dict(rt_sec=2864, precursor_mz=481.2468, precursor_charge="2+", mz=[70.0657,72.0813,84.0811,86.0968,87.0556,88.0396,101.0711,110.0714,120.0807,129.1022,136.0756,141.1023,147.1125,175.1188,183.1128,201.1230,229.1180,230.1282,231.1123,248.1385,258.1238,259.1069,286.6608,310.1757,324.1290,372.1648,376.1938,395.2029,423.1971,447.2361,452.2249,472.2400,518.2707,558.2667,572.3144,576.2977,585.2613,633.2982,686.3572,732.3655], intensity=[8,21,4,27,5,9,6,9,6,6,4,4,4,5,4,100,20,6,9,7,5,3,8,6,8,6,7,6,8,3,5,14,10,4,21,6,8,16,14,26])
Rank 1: QFNPVSNR
Assignment confidence: 99%
Alternative assignments: none
Mods: none
Elemental formula: C41H64N14O13
Calculated mass: 960.4777 Da
Intensity explained: 30%
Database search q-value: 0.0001
Measured neutral mass: 960.479 Da
Peak annotations:
P immonium 70.0657
V immonium 72.0813
N immonium 87.0556
a1+ 101.0711
F immonium 120.0807
y1+ 175.1188
a2+ 248.1385
b2-H2O+ 258.1238
b2-NH3+ 259.1069
y5++ 286.6608
b3-H2O+ 372.1648
y3+ 376.1938
precursor-H2O++ 472.2400
y5+ 572.3144
y6+ 686.3572

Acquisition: The specimen is from Arabidopsis thaliana. The sample: material: seedlings; time: 8 days growth, 6 h biotin labelling; medium: liquid medium; extract: streptavidin-purified biotinylated proteins, on-bead trypsin digest. Protein cleavage by trypsin. Spectra from Q Exactive Plus.